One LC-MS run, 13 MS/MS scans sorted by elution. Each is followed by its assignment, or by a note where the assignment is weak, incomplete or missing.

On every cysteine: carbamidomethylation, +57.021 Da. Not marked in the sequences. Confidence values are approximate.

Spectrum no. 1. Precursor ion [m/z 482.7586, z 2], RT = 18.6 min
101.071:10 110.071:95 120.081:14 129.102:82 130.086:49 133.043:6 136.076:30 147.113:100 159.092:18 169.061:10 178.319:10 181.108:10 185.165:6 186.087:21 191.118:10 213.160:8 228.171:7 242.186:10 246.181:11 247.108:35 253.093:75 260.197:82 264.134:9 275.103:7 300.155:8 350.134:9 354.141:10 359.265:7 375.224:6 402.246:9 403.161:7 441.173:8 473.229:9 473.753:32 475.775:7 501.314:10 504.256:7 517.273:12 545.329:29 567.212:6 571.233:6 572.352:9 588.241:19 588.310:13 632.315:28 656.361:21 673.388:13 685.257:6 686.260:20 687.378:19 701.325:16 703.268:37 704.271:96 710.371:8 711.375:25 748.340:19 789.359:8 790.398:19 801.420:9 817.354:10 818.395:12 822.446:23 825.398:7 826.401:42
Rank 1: QYQGELVK
Posterior probability: 95%
Runners-up: nothing close
Chemical formula: C43H69N11O14 | Intensity explained: 33% | Bonds covered: 5 of 7 | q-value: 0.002
Fragment matches: 101.071: a1+, 129.102: y1-H2O+, 130.086: y1-NH3+, 136.076: immonium Y, 147.113: y1+, 228.171: y2-H2O+, 246.181: y2+, 264.134: a2+, 275.103: b2-NH3+, 300.155: int. GEL, 359.265: y3+, 403.161: b3-NH3+, 473.753: p-H2O++, 545.329: y5+, 588.241: b5-H2O+, 656.361: y6-NH3+, 673.388: y6+, 701.325: b6-H2O+
Likely co-fragmented peptide: HDTSFDLK [z=2] - 253.093: b2+, 260.197: y2+, 354.141: b3+, 375.224: y3+, 441.173: b4+, 703.268: b6+, 710.371: y6+, 825.398: y7+

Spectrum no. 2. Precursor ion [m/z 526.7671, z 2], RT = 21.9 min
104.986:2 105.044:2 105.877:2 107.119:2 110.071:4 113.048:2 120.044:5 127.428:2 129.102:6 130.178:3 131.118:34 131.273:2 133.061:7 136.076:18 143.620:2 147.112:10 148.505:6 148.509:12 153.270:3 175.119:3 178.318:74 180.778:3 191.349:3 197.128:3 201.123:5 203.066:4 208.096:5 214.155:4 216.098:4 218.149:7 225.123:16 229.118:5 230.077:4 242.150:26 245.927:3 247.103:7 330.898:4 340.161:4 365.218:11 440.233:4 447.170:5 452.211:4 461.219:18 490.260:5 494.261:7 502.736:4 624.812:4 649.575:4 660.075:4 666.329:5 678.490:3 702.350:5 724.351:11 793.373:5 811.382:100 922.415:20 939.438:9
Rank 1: LQSTEEFAK
Posterior probability: 99%
Runners-up: nothing close
Chemical formula: C46H73N11O17 | Intensity explained: 49% | Bonds covered: 7 of 8 | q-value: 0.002
Fragment matches: 129.102: y1-H2O+, 147.112: y1+, 201.123: y2-NH3+, 214.155: a2+, 216.098: int. QS, 218.149: y2+, 225.123: b2-NH3+, 242.150: b2+, 365.218: y3+, 447.170: int. STEE, 461.219: y8-H2O++, 494.261: y4+, 724.351: y6+, 793.373: y7-H2O+, 811.382: y7+, 922.415: y8-NH3+, 939.438: y8+

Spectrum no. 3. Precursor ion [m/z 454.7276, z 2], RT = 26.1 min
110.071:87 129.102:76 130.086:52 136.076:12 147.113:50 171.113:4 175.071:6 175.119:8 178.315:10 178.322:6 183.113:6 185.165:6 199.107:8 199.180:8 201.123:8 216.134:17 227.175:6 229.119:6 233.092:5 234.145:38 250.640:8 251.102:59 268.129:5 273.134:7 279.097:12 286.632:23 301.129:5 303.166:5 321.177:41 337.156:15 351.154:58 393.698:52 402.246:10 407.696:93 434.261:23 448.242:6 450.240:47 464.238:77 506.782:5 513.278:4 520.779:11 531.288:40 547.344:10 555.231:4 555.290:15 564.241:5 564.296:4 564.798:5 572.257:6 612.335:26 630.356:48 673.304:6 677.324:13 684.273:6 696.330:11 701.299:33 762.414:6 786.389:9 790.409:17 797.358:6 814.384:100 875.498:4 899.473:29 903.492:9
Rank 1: DYVEQVR
Posterior probability: 50%
Runners-up: nothing close
Fragment matches: 136.076: immonium Y, 175.119: y1+, 251.102: a2+, 279.097: b2+, 402.246: y3+, 513.278: y4-H2O+, 531.288: y4+, 630.356: y5+
Likely co-fragmented peptide: HYRDELIISSK [z=3] - 147.113: y1+, 234.145: y2+, 301.129: b2+, 321.177: y3+, 434.261: y4+, 547.344: y5+, 572.257: b4+, 701.299: b5+, 814.384: b6+

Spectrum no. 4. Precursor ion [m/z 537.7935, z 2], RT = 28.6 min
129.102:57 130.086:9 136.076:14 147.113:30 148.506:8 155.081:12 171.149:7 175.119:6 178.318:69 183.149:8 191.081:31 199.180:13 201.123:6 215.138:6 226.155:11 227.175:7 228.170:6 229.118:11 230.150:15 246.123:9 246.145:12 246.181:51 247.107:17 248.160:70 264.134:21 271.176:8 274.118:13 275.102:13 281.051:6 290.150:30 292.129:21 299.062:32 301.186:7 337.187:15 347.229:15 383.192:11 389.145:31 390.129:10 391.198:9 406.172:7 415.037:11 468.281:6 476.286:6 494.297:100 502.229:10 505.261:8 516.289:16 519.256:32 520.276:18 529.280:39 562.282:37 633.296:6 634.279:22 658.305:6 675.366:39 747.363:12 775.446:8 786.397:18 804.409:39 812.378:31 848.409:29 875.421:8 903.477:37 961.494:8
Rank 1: unknown

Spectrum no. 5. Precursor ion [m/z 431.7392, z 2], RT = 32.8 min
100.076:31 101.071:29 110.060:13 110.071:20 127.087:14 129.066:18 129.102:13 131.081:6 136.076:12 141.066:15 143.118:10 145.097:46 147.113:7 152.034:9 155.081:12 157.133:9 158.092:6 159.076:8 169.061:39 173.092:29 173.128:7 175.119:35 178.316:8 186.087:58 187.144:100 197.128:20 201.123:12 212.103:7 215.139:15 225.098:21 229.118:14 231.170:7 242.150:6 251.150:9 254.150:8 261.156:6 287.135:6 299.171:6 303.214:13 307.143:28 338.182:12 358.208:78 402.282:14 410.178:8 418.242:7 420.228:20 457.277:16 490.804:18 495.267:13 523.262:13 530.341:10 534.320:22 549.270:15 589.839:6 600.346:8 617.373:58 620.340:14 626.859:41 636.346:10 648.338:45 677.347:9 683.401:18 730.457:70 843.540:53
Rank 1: TIVELCK
Posterior probability: 80%
Runners-up: nothing close
Fragment matches: 129.102: y1-H2O+, 147.113: y1+, 187.144: a2+, 197.128: b2-H2O+, 215.139: b2+, 307.143: y2+, 420.228: y3+, 549.270: y4+, 648.338: y5+
Likely co-fragmented peptide: ATGQLGQSHLLSQVKR [z=4] - 173.092: b2+, 175.119: y1+, 303.214: y2+, 402.282: y3+, 530.341: y4+, 617.373: y5+, 730.457: y6+, 843.540: y7+

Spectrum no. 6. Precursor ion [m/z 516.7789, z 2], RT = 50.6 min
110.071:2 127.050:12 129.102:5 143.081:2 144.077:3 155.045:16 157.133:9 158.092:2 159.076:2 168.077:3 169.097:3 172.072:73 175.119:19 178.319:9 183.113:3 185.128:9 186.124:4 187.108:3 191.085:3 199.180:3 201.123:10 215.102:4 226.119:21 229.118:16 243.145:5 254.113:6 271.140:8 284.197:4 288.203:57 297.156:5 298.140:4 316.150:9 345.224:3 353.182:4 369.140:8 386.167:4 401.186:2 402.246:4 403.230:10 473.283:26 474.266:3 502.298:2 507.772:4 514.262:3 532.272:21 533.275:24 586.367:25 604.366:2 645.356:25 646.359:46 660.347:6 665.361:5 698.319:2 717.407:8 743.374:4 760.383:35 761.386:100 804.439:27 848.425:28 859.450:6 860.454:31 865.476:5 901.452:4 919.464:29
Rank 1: LDSMIAQVR
Posterior probability: 99%
Runners-up: nothing close
Chemical formula: C43H77N13O14S | Intensity explained: 22% | Bonds covered: 7 of 8 | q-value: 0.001
Fragment matches: 158.092: y1-NH3+, 175.119: y1+, 201.123: a2+, 229.118: b2+, 298.140: b3-H2O+, 316.150: b3+, 402.246: y3+, 473.283: y4+, 507.772: p-H2O++, 586.367: y5+, 717.407: y6+, 804.439: y7+, 901.452: y8-H2O+, 919.464: y8+
Likely co-fragmented peptide: GNVDIEDLR [z=2] - 172.072: b2+, 271.140: b3+, 288.203: y2+, 386.167: b4+, 403.230: y3+, 532.272: y4+, 645.356: y5+, 760.383: y6+, 859.450: y7+

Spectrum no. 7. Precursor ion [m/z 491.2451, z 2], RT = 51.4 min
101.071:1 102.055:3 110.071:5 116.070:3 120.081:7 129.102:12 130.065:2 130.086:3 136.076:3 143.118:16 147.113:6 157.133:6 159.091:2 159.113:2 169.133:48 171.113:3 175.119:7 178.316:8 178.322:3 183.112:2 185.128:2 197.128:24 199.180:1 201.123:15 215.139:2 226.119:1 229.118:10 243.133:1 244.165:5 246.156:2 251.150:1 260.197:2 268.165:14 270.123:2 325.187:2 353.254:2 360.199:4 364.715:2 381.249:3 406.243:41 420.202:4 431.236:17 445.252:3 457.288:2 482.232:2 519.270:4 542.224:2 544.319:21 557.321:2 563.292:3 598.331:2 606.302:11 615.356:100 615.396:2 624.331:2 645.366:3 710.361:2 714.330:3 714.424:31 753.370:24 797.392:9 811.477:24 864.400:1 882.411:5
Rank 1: VEFSVMNR
Posterior probability: 95%
Runners-up: nothing close
Chemical formula: C42H68N12O13S | Intensity explained: 16% | Bonds covered: 6 of 7 | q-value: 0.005
Fragment matches: 102.055: immonium E, 120.081: immonium F, 175.119: y1+, 201.123: a2+, 229.118: b2+, 420.202: y3+, 519.270: y4+, 606.302: y5+, 753.370: y6+, 864.400: y7-H2O+, 882.411: y7+

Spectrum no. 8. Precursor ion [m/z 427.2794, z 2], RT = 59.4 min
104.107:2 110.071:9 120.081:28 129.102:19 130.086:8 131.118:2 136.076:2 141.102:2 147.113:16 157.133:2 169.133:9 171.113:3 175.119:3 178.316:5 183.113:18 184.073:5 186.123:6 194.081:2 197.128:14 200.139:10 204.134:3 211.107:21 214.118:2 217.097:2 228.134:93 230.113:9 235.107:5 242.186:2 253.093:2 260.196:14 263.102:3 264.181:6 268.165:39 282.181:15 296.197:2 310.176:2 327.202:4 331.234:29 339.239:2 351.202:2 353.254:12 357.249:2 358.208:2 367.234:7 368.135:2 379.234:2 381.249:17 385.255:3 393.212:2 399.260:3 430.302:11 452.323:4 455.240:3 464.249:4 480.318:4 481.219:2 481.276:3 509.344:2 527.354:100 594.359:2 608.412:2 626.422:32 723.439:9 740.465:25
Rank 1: LNVPVALK
Posterior probability: 99%
Runners-up: nothing close
Chemical formula: C40H72N10O10 | Intensity explained: 74% | Bonds covered: 7 of 7 | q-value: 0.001
Fragment matches: 129.102: y1-H2O+, 130.086: y1-NH3+, 147.113: y1+, 169.133: int. VP-CO, 171.113: int. VA, 186.123: int. NV-CO, 197.128: int. VP, 200.139: a2+, 211.107: b2-NH3+, 214.118: int. NV, 228.134: b2+, 242.186: y2-H2O+, 260.196: y2+, 264.181: y5++, 268.165: int. PVA, 296.197: int. VPV, 310.176: b3-NH3+, 327.202: b3+, 331.234: y3+, 367.234: int. VPVA, 381.249: int. PVAL, 430.302: y4+, 527.354: y5+, 594.359: b6+, 626.422: y6+, 723.439: y7-NH3+, 740.465: y7+

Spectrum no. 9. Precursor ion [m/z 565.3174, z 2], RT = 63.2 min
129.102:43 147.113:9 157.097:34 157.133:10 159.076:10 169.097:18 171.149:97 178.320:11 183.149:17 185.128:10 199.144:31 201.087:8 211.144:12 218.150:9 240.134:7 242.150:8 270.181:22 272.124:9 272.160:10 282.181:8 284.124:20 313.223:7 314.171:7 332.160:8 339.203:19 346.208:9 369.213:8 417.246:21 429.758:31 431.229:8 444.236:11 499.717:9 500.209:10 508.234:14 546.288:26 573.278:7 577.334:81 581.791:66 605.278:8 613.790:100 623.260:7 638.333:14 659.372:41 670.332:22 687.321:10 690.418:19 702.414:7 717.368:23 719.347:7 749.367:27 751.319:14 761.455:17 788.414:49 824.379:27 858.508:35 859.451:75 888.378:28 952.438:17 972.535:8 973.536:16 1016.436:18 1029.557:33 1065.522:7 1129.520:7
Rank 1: unknown

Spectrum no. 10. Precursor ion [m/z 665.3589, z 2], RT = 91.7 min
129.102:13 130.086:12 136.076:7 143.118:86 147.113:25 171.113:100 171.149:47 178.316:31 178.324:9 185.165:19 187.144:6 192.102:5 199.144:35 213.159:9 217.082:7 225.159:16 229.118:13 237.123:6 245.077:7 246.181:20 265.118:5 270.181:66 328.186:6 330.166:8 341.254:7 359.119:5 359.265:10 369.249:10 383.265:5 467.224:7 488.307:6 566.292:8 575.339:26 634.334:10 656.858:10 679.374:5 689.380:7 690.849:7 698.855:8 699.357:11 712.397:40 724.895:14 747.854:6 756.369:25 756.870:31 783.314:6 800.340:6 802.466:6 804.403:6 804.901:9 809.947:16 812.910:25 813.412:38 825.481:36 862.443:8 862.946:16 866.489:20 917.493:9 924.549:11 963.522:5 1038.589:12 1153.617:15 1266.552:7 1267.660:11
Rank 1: unidentified
Part of the spectrum fits: AVVVLDENDNVLHSELVK [z=3] - 147.113: y1+, 171.113: b2+, 246.181: y2+, 270.181: b3+, 359.265: y3+, 369.249: b4+, 488.307: y4+, 575.339: y5+, 712.397: y6+, 825.481: y7+, 924.549: y8+, 1038.589: y9+, 1153.617: y10+, 1267.660: y11+

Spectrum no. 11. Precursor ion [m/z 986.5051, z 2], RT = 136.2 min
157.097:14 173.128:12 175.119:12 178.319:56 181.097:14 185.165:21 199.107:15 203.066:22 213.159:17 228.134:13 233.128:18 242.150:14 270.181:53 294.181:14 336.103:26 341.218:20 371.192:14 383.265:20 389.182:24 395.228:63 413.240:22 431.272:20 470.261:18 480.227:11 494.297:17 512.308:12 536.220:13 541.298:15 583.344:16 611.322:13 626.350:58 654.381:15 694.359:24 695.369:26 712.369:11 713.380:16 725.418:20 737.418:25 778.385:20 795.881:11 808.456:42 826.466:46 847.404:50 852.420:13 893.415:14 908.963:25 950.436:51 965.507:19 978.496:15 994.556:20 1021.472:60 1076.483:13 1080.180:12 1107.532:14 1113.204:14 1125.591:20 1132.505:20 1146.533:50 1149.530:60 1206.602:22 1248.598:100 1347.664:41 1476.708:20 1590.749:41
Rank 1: IVLQEAATPAMPTITVSDD
Posterior probability: 95%
Runners-up: nothing close
Chemical formula: C85H142N20O31S | Intensity explained: 28% | Bonds covered: 9 of 18 | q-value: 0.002
Fragment matches: 185.165: a2+, 213.159: b2+, 336.103: y3+, 341.218: int. VLQ, 371.192: int. LQE, 413.240: int. PTIT, 470.261: int. VLQE, 512.308: int. PTITV, 536.220: y5+, 583.344: b5+, 611.322: int. PAMPTI, 654.381: b6+, 725.418: b7+, 808.456: b8-H2O+, 826.466: b8+, 847.404: y8+, 994.556: b10+, 1125.591: b11+, 1146.533: y11+

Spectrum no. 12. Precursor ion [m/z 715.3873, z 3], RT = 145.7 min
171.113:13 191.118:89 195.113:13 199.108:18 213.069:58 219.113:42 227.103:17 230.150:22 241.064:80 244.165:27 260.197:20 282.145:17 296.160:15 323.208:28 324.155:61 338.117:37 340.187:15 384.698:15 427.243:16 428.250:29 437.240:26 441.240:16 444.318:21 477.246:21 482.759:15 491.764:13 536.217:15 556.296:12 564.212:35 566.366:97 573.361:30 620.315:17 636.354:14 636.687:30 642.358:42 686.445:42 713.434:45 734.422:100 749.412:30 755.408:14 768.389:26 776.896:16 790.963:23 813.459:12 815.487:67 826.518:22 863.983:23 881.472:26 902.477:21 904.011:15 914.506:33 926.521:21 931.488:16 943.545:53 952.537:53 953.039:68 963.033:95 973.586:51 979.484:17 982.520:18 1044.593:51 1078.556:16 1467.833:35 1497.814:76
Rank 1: FAPTTKPEDLTQEIEALLK
Posterior probability: 90%
Runners-up: nothing close
Chemical formula: C97H158N22O32 | Intensity explained: 22% | Bonds covered: 8 of 18 | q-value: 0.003
Fragment matches: 191.118: a2+, 219.113: b2+, 260.197: y2+, 428.250: int. PTTK, 444.318: y4+, 573.361: y5+, 686.445: y6+, 815.487: y7+, 926.521: y8-NH3+, 943.545: y8+, 1044.593: y9+

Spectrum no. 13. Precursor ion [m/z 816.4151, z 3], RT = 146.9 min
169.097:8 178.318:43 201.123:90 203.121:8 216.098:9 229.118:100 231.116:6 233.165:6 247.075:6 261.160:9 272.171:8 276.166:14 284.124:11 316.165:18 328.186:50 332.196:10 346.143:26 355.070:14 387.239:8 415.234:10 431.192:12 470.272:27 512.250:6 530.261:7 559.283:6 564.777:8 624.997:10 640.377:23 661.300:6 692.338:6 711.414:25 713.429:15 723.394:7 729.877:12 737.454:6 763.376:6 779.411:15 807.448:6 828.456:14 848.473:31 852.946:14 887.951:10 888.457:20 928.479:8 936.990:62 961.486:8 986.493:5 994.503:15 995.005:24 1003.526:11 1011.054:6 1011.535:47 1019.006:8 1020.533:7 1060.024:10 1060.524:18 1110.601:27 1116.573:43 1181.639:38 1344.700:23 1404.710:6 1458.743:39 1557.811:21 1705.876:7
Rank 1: DIVMDPAFVNYAVYHAGLPTPR selected as M+1
Posterior probability: 90%
Runners-up: nothing close
Chemical formula: C113H168N28O31S | Intensity explained: 73% | Bonds covered: 17 of 21
Fragment matches: 169.097: int. PA, 201.123: a2+, 203.121: int. VM-CO, 229.118: b2+, 231.116: int. VM, 247.075: int. MD, 272.171: y2+, 284.124: int. DPA, 316.165: int. PAF, 328.186: b3+, 346.143: int. VMD, 415.234: int. PAFV, 431.192: int. DPAF, 470.272: y4+, 640.377: y6+, 692.338: int. PAFVNY, 711.414: y7+, 729.877: y13++, 779.411: y14++, 848.473: y8+, 852.946: y15++, 888.457: y16++, 928.479: y17-NH3++, 936.990: y17++, 994.503: y18++, 995.005: y18++ 13C, 1011.535: y9+, 1060.024: y19++, 1060.524: y19++ 13C, 1110.601: y10+, 1181.639: y11+, 1344.700: y12+, 1458.743: y13+, 1557.811: y14+

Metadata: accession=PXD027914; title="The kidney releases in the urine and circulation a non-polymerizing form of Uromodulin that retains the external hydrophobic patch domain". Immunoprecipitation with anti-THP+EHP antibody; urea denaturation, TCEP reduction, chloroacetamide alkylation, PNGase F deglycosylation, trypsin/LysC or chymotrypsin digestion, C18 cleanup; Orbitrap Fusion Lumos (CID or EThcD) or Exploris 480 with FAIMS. The sample: organism: Homo sapiens; method: Orbitrap Fusion Lumos, trypsin digest, EThcD. The peptides come from proteins digested with trypsin. Fragmentation by HCD.